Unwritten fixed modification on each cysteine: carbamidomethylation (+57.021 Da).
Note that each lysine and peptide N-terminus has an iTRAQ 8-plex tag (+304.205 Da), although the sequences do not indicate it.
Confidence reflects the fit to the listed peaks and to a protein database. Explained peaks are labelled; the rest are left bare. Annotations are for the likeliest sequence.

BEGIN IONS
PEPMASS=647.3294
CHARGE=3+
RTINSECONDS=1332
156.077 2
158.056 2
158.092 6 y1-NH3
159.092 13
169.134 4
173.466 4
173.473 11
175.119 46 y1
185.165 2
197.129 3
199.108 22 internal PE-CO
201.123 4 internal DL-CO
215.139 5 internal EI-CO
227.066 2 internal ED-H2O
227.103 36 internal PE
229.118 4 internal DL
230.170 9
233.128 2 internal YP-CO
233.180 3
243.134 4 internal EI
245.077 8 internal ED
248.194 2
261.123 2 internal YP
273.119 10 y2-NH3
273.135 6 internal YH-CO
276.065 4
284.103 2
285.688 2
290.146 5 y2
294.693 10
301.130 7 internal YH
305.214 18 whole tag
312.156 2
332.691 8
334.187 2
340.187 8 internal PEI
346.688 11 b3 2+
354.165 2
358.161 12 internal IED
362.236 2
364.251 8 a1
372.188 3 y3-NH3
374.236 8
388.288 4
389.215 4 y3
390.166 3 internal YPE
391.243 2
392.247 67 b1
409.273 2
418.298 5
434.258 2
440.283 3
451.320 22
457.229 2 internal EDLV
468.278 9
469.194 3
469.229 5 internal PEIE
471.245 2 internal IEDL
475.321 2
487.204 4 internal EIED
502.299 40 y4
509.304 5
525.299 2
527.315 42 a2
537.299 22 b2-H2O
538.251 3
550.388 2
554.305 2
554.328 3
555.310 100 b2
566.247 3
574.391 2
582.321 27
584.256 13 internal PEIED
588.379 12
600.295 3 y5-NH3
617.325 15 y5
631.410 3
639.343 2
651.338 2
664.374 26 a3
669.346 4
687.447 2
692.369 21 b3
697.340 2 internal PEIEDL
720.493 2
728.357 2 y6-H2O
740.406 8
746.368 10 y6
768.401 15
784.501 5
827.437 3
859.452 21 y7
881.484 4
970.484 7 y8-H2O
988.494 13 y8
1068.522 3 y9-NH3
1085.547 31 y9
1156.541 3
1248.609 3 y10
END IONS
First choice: SYHYPEIEDLVDR (almost certain, 99%)
Modifications: only the fixed ones
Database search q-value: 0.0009
Source protein: Large ribosomal subunit protein uL10 (RPP0, P05317)
Location: 254-266
Organism: Saccharomyces cerevisiae
Termini: one end was not made by the enzyme

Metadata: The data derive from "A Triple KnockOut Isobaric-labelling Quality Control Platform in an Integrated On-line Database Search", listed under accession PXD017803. This one is from Saccharomyces cerevisiae. Digestion of the proteins employed trypsin. The technique used to fragment the peptides was HCD.